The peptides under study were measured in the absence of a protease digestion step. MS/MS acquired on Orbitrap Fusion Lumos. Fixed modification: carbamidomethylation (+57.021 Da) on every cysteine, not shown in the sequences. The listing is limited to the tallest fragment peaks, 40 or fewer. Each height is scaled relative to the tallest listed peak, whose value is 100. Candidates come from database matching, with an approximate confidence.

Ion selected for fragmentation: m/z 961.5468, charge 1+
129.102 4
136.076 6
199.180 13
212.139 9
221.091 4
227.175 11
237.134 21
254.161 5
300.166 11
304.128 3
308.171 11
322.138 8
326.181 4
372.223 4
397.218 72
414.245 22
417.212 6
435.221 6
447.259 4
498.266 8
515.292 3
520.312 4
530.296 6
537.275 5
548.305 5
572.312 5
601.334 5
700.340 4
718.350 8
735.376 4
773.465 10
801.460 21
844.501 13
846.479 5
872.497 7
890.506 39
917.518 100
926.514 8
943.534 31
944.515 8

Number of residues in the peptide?
Length: 9 residues.

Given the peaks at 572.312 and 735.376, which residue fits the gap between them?
The two peaks differ by 163.064; this matches tyrosine (Y), residue mass 163.063.

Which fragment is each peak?
136.076 (immonium Y); 199.180 (a2); 221.091 (int. YG); 227.175 (b2); 254.161 (int. PR); 304.128 (int. YGT-18); 322.138 (int. YGT); 397.218 (y4-17); 414.245 (y4); 435.221 (int. IYGT); 447.259 (b4); 498.266 (y5-17); 515.292 (y5); 520.312 (a5); 530.296 (b5-18); 548.305 (b5); 572.312 (y6); 718.350 (y7-17); 735.376 (y7); 773.465 (a7); 801.460 (b7); 844.501 (a8); 872.497 (b8); 943.534 (p-18); 944.515 (p-17)

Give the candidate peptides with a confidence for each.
{"LIYGTPRAA": "99%"}